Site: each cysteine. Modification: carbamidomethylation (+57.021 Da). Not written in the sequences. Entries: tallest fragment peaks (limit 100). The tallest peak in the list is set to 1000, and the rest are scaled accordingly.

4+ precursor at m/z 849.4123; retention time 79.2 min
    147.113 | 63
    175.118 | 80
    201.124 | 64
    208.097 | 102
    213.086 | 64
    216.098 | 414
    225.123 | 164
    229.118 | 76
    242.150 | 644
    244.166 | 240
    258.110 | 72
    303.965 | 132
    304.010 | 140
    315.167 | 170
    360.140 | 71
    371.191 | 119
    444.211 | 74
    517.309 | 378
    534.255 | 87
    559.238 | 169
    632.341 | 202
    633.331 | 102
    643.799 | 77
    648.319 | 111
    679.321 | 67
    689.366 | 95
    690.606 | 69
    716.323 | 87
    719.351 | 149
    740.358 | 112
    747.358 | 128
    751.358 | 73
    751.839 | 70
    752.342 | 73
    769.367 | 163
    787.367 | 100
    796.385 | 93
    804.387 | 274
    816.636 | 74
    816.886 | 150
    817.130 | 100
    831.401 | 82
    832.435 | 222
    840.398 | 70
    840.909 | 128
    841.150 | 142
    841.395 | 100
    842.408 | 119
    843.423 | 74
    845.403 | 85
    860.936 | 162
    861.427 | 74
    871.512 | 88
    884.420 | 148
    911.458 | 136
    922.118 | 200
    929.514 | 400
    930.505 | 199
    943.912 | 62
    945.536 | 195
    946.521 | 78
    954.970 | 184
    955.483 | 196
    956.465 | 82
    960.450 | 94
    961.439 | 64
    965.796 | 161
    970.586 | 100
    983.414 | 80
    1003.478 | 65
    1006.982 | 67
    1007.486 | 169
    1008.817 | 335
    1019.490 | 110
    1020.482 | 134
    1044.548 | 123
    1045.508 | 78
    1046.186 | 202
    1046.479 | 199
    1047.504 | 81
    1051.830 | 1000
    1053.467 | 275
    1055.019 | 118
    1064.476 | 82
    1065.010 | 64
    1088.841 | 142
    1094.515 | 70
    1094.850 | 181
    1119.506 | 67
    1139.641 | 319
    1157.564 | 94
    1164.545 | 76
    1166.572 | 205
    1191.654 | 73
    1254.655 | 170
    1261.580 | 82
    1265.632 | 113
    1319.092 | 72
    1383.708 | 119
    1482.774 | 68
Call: LQEEMLQREEAESTLQSFRQDVDN[+0.9840]ASLAR
Probability correct: 98%
Alternative assignments: none close
Precursor error: +2.8 ppm | Matched intensity: 38% | Source protein: Vimentin (VIM, P48616) | Residues: 189-217 | Taxon: Bos taurus | Order not fixed by the main ion series: Q7-E9, S17-R19, Q20-V22, A25-A28
Fragment annotation:
* 175.12 = y1
* 225.12 = b2-17
* 242.15 = b2
* 371.19 = b3
* 517.31 = y5
* 632.34 = y6
* 643.80 = b10^2+
* 679.32 = b11^2+
* 740.36 = y13^2+
* 747.36 = y7
* 769.37 = b19^3+
* 787.37 = b13^2+
* 804.39 = y14^2+
* 860.94 = y15^2+
* 884.42 = y23^3+
* 911.46 = y16^2+
* 922.12 = y24^3+
* 954.97 = y17^2+
* 965.80 = y25^3+
* 1008.82 = y26^3+
* 1019.49 = y18^2+
* 1051.83 = y27^3+
* 1055.02 = y19^2+
* 1094.52 = y28^3+
* 1094.85 = y28^3+ isotope
* 1157.56 = b9

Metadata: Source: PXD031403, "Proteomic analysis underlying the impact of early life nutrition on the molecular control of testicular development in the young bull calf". Source organism: Bos taurus. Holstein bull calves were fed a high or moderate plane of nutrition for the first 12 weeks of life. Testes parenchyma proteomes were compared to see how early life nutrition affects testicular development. Recorded for this sample: material: testes parenchyma. Proteins were cut into peptides with trypsin. Instrument = Q Exactive; fragmentation = HCD.